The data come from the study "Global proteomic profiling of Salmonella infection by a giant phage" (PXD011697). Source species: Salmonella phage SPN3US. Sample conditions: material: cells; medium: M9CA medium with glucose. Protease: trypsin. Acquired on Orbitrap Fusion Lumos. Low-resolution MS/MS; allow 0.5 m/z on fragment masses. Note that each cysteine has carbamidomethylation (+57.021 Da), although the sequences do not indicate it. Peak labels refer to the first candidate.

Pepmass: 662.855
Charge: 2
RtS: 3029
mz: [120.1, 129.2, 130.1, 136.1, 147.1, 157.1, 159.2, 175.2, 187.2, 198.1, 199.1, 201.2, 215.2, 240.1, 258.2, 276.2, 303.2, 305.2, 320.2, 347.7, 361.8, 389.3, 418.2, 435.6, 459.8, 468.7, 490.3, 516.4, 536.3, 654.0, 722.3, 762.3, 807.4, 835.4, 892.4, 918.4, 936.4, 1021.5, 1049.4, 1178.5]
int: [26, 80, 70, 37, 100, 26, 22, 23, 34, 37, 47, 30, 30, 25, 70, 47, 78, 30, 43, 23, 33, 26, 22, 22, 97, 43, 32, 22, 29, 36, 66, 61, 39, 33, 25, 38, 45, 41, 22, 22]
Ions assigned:
  147.1 y1
  129.2 y1-18
  722.3 b5
  276.2 y2
  199.1 b1
  936.4 b7
  918.4 b7-18
  654.0 parent-18^2
  361.8 b5^2
  835.4 b6
  490.3 y4
  536.3 b4
  389.3 y3
  1049.4 b8
  159.2 imm(W)
  516.4 b8-18^2
  418.2 b6^2
  1178.5 b9
First choice: (+42.01)-RHEAWITLEK (confidence 30%)
Precursor neutral mass: 1323.695 Da